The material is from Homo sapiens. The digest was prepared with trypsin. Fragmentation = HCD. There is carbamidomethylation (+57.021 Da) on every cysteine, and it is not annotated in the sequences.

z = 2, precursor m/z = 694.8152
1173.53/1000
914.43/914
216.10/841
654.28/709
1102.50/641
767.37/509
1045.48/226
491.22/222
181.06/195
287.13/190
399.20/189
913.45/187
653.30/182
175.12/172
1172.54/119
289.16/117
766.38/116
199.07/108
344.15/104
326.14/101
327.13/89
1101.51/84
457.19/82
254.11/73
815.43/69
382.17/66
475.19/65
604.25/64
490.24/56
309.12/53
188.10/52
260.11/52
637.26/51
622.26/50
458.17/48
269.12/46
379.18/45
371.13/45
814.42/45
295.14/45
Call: SQAGMFIYSN(deam)NR - more likely than not; else SQAGMFIYSNN(deam)R - less likely
Same sequence; the site is what is uncertain.
Precursor neutral mass: 1387.616 Da
Annotation, taking the likeliest candidate:
m/z 175.12: y1
m/z 188.10: a2
m/z 199.07: b2-NH3
m/z 216.10: b2
m/z 260.11: internal-AGM
m/z 269.12: b3-H2O
m/z 287.13: b3
m/z 289.16: y2
m/z 326.14: b4-H2O
m/z 327.13: b4-NH3
m/z 344.15: b4
m/z 457.19: b5-H2O
m/z 458.17: b5-NH3
m/z 491.22: y4
m/z 604.25: b6-H2O
m/z 622.26: b6
m/z 637.26: y5-NH3
m/z 654.28: y5
m/z 767.37: y6
m/z 914.43: y7
m/z 1045.48: y8
m/z 1102.50: y9
m/z 1173.53: y10